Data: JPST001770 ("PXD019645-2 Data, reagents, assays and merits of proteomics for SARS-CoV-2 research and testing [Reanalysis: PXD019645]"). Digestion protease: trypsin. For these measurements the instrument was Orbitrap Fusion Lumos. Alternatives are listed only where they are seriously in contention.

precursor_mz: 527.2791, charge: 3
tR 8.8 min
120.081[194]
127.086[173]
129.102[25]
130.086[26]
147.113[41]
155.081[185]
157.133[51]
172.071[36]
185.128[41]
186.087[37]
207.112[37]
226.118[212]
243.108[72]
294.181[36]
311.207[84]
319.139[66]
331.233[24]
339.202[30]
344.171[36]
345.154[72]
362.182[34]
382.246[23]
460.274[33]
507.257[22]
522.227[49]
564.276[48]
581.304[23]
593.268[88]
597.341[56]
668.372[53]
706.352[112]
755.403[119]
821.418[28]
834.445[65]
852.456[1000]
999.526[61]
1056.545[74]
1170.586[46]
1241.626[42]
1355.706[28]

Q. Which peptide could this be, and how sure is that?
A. GPALANGFPSAHEALK (secure)

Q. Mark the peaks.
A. 120.081 immonium F, 127.086 a2+, 129.102 y1-H2O+, 130.086 y1-NH3+, 147.113 y1+, 155.081 b2+, 157.133 int. AL-CO, 172.071 int. NG, 185.128 int. AL, 186.087 int. AN, 226.118 b3+, 243.108 int. ANG, 311.207 a4+, 319.139 int. NGF, 331.233 y3+, 339.202 b4+, 460.274 y4+, 507.257 b6-NH3+, 522.227 int. PSAHE, 564.276 b7-NH3+, 581.304 b7+, 593.268 int. PSAHEA, 668.372 y6+, 755.403 y7+, 834.445 y8-H2O+, 852.456 y8+, 999.526 y9+, 1056.545 y10+, 1170.586 y11+, 1241.626 y12+

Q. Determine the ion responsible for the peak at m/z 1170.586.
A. The peak at m/z 1170.586 belongs to y11+, i.e. the last 11 residues (NGFPSAHEALK), charge 1+.

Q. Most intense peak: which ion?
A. The peak at m/z 852.456 is y8+: the last 8 residues (PSAHEALK), charge 1+.

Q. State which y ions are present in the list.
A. y1, y3, y4, y6, y7, y8, y9, y10, y11 and y12.

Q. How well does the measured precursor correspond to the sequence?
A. The error is 0.0 ppm, given a calculated m/z of 527.2791.